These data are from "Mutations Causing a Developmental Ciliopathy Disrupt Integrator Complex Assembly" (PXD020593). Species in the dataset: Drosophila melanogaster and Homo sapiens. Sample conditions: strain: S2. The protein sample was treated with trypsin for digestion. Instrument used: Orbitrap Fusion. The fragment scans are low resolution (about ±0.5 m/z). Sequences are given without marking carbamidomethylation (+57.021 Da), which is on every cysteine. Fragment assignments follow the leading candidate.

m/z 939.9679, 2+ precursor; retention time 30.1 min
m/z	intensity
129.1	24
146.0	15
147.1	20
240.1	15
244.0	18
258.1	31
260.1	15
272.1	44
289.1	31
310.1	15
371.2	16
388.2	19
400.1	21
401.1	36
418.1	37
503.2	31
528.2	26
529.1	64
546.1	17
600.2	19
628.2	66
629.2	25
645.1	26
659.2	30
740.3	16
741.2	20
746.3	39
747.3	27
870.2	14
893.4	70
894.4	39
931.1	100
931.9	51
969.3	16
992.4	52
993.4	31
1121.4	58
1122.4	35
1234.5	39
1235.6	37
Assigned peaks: 931.1 -> parent-H2O++, 893.4 -> y8+, 628.2 -> b5-NH3+, 529.1 -> b4-NH3+, 1121.4 -> y10+, 992.4 -> y9+, 272.1 -> b2-NH3+, 894.4 -> y8+ 13C, 1234.5 -> y11+, 746.3 -> y7+, 418.1 -> b3+, 1235.6 -> y11+ 13C, 401.1 -> b3-NH3+, 1122.4 -> y10+ 13C, 993.4 -> y9+ 13C, 289.1 -> b2+, 503.2 -> y4+, 659.2 -> y6+, 528.2 -> b4-H2O+, 645.1 -> b5+, 629.2 -> b5-NH3+ 13C, 129.1 -> y1-H2O+, 400.1 -> b3-H2O+, 147.1 -> y1+, 741.2 -> b6-NH3+, 388.2 -> y3+, 546.1 -> b4+, 740.3 -> b6-H2O+, 969.3 -> b8-NH3+, 371.2 -> y3-NH3+, 260.1 -> y2+, 870.2 -> b7-NH3+
Putative IDs:
#1 QCEQVLEVFSGVDQLK - very high
Chemical formula: C81H131N21O28S; Calculated mass: 1877.9193 Da; Precursor error: +1.0 ppm; Intensity explained: 85%; Bond coverage: 13 of 15; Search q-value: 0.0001; Stretches of unproven order: Q1-C2, G11-V12